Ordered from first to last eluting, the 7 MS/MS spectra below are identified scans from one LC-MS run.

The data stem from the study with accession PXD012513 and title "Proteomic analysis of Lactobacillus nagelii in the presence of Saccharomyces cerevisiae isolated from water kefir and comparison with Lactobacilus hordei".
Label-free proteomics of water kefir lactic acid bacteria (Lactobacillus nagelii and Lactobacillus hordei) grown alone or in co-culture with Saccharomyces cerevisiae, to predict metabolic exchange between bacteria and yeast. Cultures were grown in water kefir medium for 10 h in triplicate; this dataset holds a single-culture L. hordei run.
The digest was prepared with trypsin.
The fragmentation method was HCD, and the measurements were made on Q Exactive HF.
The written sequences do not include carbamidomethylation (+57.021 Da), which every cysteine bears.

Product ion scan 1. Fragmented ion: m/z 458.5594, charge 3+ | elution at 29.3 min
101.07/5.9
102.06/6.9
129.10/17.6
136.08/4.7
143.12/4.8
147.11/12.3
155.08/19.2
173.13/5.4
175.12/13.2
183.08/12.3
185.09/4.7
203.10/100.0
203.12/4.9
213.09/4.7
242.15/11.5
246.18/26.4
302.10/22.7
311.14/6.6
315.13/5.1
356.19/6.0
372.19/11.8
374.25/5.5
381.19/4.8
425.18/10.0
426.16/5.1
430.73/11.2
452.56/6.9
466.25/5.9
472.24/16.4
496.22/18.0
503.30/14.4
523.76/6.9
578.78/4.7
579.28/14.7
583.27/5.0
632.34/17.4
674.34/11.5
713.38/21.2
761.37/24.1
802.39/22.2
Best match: QAQDAVEEEAKR - 99%
Labelled peaks: 175.12 (y1); 374.25 (y3); 503.30 (y4); 632.34 (y5); 761.37 (y6); 381.19 (y6²⁺); 430.73 (y7²⁺); 466.25 (y8²⁺); 523.76 (y9²⁺); 372.19 (y6-H2O²⁺); 578.78 (y10-H2O²⁺); 579.28 (y10-NH3²⁺); 183.08 (b2-NH3); 311.14 (b3-NH3); 425.18 (b4-H2O); 426.16 (b4-NH3); 496.22 (b5-H2O); 101.07 (a1); 452.56 (precursor-H2O³⁺); 315.13 (internal-AQD); 102.06 (imm. E)

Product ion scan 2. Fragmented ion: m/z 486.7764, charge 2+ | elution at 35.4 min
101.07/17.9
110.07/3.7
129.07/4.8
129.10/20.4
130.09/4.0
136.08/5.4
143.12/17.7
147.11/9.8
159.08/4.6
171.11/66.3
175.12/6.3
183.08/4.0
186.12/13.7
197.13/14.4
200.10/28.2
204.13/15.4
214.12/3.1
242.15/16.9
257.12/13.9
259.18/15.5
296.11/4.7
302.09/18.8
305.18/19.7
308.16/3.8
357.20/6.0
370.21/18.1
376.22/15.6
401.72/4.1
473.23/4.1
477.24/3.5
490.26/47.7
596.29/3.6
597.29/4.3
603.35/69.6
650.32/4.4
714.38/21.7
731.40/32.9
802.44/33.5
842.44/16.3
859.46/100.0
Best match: LGAQINATGK - 99%
Labelled peaks: 147.11 (y1); 204.13 (y2); 305.18 (y3); 376.22 (y4); 490.26 (y5); 603.35 (y6); 731.40 (y7); 802.44 (y8); 401.72 (y8²⁺); 859.46 (y9); 171.11 (b2); 242.15 (b3); 370.21 (b4); 129.10 (y1-H2O); 130.09 (y1-NH3); 186.12 (y2-H2O); 473.23 (y5-NH3); 714.38 (y7-NH3); 357.20 (y7-H2O²⁺); 842.44 (y9-NH3); 143.12 (a2); 129.07 (internal-GA); 159.08 (internal-TG); 200.10 (internal-AQ); 257.12 (internal-GAQ); 101.07 (imm. Q)

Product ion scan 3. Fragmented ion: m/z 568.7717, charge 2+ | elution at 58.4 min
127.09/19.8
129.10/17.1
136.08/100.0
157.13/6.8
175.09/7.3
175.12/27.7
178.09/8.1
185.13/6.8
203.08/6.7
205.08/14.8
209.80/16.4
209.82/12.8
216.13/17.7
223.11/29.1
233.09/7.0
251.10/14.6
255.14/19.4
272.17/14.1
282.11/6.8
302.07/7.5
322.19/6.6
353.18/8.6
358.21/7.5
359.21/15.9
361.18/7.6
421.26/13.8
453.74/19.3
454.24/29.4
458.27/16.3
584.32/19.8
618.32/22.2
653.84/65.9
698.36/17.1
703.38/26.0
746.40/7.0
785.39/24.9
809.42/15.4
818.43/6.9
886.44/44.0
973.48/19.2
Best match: YSTSNYVFR - 99%
Labelled peaks: 175.12 (y1); 322.19 (y2); 421.26 (y3); 584.32 (y4); 698.36 (y5); 785.39 (y6); 886.44 (y7); 973.48 (y8); 251.10 (b2); 233.09 (b2-H2O); 223.11 (a2); 136.08 (imm. Y)

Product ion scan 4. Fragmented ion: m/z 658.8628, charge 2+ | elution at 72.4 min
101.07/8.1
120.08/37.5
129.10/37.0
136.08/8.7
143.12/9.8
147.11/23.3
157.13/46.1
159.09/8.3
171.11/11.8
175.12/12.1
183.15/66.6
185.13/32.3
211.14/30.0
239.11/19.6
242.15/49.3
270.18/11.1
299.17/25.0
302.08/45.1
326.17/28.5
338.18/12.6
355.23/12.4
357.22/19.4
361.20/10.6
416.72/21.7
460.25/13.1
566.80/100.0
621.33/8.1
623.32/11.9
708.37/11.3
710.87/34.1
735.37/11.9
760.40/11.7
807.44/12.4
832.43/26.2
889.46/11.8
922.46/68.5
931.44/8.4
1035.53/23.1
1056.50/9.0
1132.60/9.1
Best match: IAPIDVQFQSAK - 99%
Labelled peaks: 147.11 (y1); 708.37 (y6); 807.44 (y7); 922.46 (y8); 1132.60 (y10); 566.80 (y10²⁺); 185.13 (b2); 129.10 (y1-H2O); 157.13 (a2); 326.17 (internal-PID); 101.07 (imm. Q); 120.08 (imm. F)

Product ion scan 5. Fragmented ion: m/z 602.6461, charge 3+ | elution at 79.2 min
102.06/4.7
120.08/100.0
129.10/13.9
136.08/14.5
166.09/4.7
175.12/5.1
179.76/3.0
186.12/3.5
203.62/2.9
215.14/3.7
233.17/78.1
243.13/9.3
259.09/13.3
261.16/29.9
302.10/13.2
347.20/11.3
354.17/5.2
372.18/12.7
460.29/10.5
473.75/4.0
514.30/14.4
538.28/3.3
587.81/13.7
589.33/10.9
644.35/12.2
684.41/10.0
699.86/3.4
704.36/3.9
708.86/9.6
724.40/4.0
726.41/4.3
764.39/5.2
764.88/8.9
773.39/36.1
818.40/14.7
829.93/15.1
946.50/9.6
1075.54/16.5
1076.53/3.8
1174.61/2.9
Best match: FLEELVEKNDEITAR - 99%
Labelled peaks: 175.12 (y1); 347.20 (y3); 460.29 (y4); 589.33 (y5); 704.36 (y6); 818.40 (y7); 946.50 (y8); 473.75 (y8²⁺); 1075.54 (y9); 538.28 (y9²⁺); 1174.61 (y10); 587.81 (y10²⁺); 644.35 (y11²⁺); 708.86 (y12²⁺); 773.39 (y13²⁺); 829.93 (y14²⁺); 261.16 (b2); 699.86 (y12-H2O²⁺); 764.39 (y13-H2O²⁺); 764.88 (y13-NH3²⁺); 233.17 (a2); 215.14 (internal-IT); 243.13 (internal-LE); 259.09 (internal-EE); 354.17 (internal-LEE-H2O); 372.18 (internal-LEE); 102.06 (imm. E); 120.08 (imm. F)

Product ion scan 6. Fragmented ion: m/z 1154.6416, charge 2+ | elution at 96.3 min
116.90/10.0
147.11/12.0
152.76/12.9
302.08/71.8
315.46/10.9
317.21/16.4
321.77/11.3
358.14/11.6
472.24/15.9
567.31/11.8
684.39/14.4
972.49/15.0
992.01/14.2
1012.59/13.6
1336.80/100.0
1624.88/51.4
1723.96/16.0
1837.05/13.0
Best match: ETLQIVCGAPNIAQGQLVVVAK - 90%
Labelled peaks: 147.11 (y1); 317.21 (y3); 1336.80 (y13); 1624.88 (y16); 1723.96 (y17); 1837.05 (y18); 472.24 (b4); 684.39 (b6); 972.49 (b9); 567.31 (b5-H2O)

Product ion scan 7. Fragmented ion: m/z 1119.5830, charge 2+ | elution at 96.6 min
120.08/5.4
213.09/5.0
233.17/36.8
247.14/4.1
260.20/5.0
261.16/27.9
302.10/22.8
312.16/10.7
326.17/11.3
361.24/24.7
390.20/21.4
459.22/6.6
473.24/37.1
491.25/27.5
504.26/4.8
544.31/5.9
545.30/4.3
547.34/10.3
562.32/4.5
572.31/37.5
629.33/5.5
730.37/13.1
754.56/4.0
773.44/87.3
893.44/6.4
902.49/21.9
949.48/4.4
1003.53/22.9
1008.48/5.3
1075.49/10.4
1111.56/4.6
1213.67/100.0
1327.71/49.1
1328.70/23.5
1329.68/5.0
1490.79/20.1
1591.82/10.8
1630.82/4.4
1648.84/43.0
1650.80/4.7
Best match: FIETVGTYNPLTEPESVTLK - 99%
Labelled peaks: 260.20 (y2); 361.24 (y3); 547.34 (y5); 773.44 (y7); 902.49 (y8); 1003.53 (y9); 1213.67 (y11); 1327.71 (y12); 1490.79 (y13); 1591.82 (y14); 1648.84 (y15); 261.16 (b2); 390.20 (b3); 491.25 (b4); 1630.82 (y15-H2O); 473.24 (b4-H2O); 572.31 (b5-H2O); 629.33 (b6-H2O); 730.37 (b7-H2O); 893.44 (b8-H2O); 1008.48 (b9-NH3); 233.17 (a2); 120.08 (imm. F)